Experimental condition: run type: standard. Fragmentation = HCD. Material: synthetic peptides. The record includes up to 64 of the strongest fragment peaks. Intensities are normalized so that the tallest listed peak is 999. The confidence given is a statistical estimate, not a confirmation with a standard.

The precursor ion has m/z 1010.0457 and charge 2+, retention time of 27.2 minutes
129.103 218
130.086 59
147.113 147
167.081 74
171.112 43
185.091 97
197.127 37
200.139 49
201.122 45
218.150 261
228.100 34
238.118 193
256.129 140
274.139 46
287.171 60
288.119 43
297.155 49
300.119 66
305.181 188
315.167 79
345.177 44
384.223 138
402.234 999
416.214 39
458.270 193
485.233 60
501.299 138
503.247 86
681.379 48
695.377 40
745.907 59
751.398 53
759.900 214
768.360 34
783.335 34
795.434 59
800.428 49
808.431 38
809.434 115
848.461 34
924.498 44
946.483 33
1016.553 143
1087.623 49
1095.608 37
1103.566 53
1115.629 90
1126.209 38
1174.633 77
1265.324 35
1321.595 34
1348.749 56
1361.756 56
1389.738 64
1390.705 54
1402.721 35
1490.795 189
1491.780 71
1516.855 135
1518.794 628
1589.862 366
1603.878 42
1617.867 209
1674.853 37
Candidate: KSEASPAPRPPASLEVPSAK (0.99)
Error: -1.4 ppm
Share of listed intensity explained: 77%
Bonds covered: 11 of 19
Order taken from the database: K1-E3, P6-A7, P8-R9, P10-L14
Fragment ions: y1-H2O at 129.103; y1-NH3 at 130.086; y1 at 147.113; SP-H2O internal at 167.081; SP internal at 185.091; VP internal at 197.127; y2-H2O at 200.139; y2-NH3 at 201.122; y2 at 218.150; ASP-H2O internal at 238.118; ASP internal at 256.129; y3-H2O at 287.171; SEA internal at 288.119; y3 at 305.181; b3 at 345.177; y4-H2O at 384.223; y4 at 402.234; b4 at 416.214; b5-H2O at 485.233; y5 at 501.299; b5 at 503.247; b14^2+ at 695.377; b15^2+ at 759.900; b16-H2O^2+ at 800.428; b16^2+ at 809.434; b9 at 924.498; y11 at 1095.608; y13 at 1348.749; a14 at 1361.756; b14 at 1389.738; a15 at 1490.795; y15 at 1516.855; b15 at 1518.794; a16 at 1589.862; y16 at 1603.878; b16 at 1617.867